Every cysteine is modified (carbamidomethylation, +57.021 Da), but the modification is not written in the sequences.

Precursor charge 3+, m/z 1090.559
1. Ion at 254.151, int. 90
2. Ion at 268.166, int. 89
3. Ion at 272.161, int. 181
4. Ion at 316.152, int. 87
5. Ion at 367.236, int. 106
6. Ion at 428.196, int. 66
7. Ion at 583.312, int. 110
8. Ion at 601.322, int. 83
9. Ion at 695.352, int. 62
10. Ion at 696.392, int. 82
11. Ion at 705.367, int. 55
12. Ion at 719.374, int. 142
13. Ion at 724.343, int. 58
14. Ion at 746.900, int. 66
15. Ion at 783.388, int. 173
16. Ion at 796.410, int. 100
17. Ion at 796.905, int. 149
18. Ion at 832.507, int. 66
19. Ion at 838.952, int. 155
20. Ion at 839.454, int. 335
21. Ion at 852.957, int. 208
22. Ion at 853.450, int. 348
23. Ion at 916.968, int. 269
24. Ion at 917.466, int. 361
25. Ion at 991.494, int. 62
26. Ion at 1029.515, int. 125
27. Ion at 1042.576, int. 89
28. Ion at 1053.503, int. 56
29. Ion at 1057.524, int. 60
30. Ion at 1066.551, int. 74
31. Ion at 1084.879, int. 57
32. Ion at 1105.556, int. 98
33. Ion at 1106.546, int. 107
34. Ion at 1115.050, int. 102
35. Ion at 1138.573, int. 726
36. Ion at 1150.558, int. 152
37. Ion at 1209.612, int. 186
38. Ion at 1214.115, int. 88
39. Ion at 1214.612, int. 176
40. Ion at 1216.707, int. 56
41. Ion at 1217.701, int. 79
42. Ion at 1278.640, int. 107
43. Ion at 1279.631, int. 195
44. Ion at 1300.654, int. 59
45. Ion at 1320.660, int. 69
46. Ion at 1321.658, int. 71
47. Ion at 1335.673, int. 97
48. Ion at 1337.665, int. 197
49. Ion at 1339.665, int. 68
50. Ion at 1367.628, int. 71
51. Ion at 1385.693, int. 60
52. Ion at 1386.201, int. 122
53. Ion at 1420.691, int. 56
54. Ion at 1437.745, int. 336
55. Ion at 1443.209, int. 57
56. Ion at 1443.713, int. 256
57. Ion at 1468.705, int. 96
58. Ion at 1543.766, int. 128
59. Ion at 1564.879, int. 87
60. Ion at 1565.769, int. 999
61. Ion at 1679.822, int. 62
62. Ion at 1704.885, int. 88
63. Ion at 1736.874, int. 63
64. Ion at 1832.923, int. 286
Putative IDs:
* ALSIDTIEKANSGHPGLPMGAAPMAYTLWTR (0.99)
Monoisotopic mass: 3268.6373 Da | Matched intensity: 74% | Bonds covered: 16 of 30 | From protein: Transketolase (tkt, P66962) | Position in protein: 15-45
Labelled peaks: 254.15 b3-H2O, 268.17 int(PGL), 272.16 b3, 316.15 int(SID), 367.24 b4-H2O, 428.20 int(PMGAA), 583.31 b6-H2O, 601.32 b6, 696.39 b7-H2O, 719.37 b14++, 783.39 y14++, 796.41 b16++, 796.91 b16++ M+1, 839.45 y6, 852.96 b17++, 916.97 y17++, 917.47 y17++ M+1, 1042.58 b10, 1057.52 y20++, 1066.55 b22++, 1084.88 precursor-NH3+++, 1105.56 y21-H2O++, 1106.55 b23-NH3++, 1138.57 y9, 1209.61 y10, 1214.12 y23++, 1214.61 y23++ M+1, 1278.64 y24++, 1320.66 y12-NH3, 1321.66 y12-NH3 M+1, 1337.67 y12, 1339.67 b27-NH3++, 1385.69 y26++, 1386.20 y26++ M+1, 1420.69 b14-NH3, 1437.75 b14, 1443.21 y27++, 1468.71 y13, 1565.77 y14, 1704.89 b17, 1832.92 y17

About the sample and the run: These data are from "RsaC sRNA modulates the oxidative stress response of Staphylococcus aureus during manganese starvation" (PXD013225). Sample source (organism): Staphylococcus aureus. Experimental condition: material: cytoplasmic proteins; method: label-free nanoLC-MS/MS. The digesting enzyme was trypsin.